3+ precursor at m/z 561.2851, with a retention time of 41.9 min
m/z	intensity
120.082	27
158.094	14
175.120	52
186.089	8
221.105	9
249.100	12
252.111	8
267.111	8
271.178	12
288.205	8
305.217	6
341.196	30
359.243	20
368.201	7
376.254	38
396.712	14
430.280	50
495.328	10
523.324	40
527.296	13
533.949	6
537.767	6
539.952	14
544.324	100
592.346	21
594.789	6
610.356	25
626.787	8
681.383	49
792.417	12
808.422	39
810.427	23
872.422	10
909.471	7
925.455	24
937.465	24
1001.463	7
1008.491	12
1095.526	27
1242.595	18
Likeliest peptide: [+304.2071]-AFSM[+15.9949]DEHNAALR, probability 99%
Mods: a TMTpro tag on the N-terminus and oxidation on M4; Error: +7.1 ppm; Bond coverage: 11 of 11; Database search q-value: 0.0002; Order taken from the database: none
Labelled peaks:
544.324 → y5
175.120 → y1
430.280 → y4
681.383 → y6
523.324 → b2
808.422 → b5-CH4SO
376.254 → b1
341.196 → y6 2+
1095.526 → y10-CH4SO
120.082 → immonium F
610.356 → b3
937.465 → b6-CH4SO
925.455 → y8
810.427 → y7
592.346 → b3-H2O
359.243 → y3
1242.595 → y11-CH4SO
539.952 → prec-CH4SO 3+
396.712 → y7-H2O 2+
158.094 → y1-NH3
527.296 → y5-NH3
271.178 → y2-NH3
249.100 → EH-H2O internal
1008.491 → y9-CH4SO
792.417 → y7-H2O
872.422 → b5
495.328 → a2
267.111 → EH internal
288.205 → y2
626.787 → b8 2+
252.111 → HN internal
186.089 → NA internal
1001.463 → b6
305.217 → intact tag

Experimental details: The material is from Mus musculus. Sample details: run type: fraction series; material: cerebellum; fraction: 54. enzyme=trypsin. Measured on Orbitrap Exploris 480 (HCD).